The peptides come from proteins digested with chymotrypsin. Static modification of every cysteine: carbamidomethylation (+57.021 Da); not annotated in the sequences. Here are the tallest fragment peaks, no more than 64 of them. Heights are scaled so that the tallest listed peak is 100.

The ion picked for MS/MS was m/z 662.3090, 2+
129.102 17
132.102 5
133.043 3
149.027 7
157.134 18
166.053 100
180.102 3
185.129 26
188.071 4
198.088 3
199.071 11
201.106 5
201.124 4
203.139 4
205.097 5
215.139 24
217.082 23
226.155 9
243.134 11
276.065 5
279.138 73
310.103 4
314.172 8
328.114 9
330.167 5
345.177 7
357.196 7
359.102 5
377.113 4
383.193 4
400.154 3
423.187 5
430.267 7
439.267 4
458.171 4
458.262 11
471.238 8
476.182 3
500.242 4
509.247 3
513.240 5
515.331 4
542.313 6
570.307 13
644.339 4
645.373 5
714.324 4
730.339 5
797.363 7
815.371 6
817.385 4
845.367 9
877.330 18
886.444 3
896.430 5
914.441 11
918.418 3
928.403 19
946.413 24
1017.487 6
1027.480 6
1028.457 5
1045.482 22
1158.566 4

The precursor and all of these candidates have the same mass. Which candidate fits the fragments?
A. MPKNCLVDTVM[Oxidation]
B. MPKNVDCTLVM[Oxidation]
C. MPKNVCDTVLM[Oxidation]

Selected: C, MPKNVCDTVLM[Oxidation].

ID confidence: 0.99
Identified fragments: 166.053 is y1 +M[Oxidation] | 279.138 is y2 +L | 357.196 is b3 +MPK | 471.238 is b4 +N | 570.307 is b5 +V | 730.339 is b6 +C | 845.367 is b7 +D | 423.187 is b7++ | 946.413 is b8 +T | 1045.482 is b9 +V | 1158.566 is b10 +L | 215.139 is y2-CH4SO | 928.403 is b8-H2O | 1027.480 is b9-H2O | 1028.457 is b9-NH3 | 201.106 is a2 | 542.313 is a5 | 918.418 is a8 | 1017.487 is a9 | 199.071 is int. DT-H2O | 201.124 is int. TV | 217.082 is int. DT | 226.155 is int. PK | 276.065 is int. CD | 359.102 is int. CDT-H2O | 377.113 is int. CDT | 439.267 is int. PKNV | 476.182 is int. VCDT | 714.324 is int. PKNVCD | 133.043 is imm. C(cam)